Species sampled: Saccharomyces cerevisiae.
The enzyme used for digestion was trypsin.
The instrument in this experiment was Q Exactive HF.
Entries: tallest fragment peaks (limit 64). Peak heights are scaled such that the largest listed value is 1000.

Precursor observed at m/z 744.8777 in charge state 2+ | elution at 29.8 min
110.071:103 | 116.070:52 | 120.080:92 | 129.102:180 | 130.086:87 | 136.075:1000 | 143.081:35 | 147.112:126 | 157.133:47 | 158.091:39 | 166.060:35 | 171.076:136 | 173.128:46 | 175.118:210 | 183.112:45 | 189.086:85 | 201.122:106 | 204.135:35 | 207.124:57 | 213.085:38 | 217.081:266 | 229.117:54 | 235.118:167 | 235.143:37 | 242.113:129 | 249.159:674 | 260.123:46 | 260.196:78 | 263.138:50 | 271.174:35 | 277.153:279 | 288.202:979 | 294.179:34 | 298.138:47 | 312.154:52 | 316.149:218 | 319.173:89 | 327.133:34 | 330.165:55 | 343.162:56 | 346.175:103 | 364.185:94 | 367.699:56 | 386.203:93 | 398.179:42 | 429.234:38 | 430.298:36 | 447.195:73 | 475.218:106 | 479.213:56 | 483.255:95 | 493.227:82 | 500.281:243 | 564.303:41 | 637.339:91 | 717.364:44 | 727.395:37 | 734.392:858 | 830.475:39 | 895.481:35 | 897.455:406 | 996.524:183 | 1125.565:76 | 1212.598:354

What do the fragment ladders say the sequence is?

The precursor's neutral mass is 1487.741 Da, given m/z 744.8777 and charge 2+.

We read the y series from the C-terminus, starting from water plus a proton (19.018):
y1 175.118: +156.100 = R
y2 288.202: +113.084 = L/I
y4 500.281: +212.079 = a gap, perhaps D + P
y5 637.339: +137.058 = H
y6 734.392: +97.053 = P
y7 897.455: +163.063 = Y
y8 996.524: +99.069 = V
y9 1125.565: +129.041 = E
y10 1212.598: +87.033 = S
What is left from the last y ion to MH+: 276.15 = a gap, perhaps L/I + Y

b series, N-terminal residue first, counted from a proton (1.007):
b2 277.153: +276.146 = a gap, perhaps L/I + Y
b3 364.185: +87.032 = S
b4 493.227: +129.042 = E

Sequence with mass gaps: [276.146 Da]SEVYPH[212.079 Da]LR. Any L could be I.

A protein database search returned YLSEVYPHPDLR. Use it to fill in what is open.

- YL: calculated 276.147, observed 276.146
- PD: calculated 212.080, observed 212.079
The peptide's calculated mass is 1487.741 Da.

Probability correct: 0.99
Peak annotations: immonium H (110.071); immonium Y (136.075); y1-NH3 (158.091); int. LS-CO (173.128); y1 (175.118); int. LS-H2O (183.112); int. SE-CO (189.086); int. LS (201.122); int. PH-CO (207.124); int. PD (213.085); int. SE (217.081); int. EV (229.117); int. PH (235.118); int. VY-CO (235.143); a2 (249.159); int. VY (263.138); y2-NH3 (271.174); b2 (277.153); y2 (288.202); int. SEV-H2O (298.138); int. LSE-H2O (312.154); int. SEV (316.149); int. LSE (330.165); b3-H2O (346.175); b3 (364.185); y6²⁺ (367.699); y3-NH3 (386.203); int. YPH (398.179); int. LSEV (429.234); int. PHPD (447.195); b4-H2O (475.218); int. SEVY (479.213); y4-NH3 (483.255); b4 (493.227); y4 (500.281); y5 (637.339); y6-NH3 (717.364); y6 (734.392); y7 (897.455); y8 (996.524); y9 (1125.565); y10 (1212.598)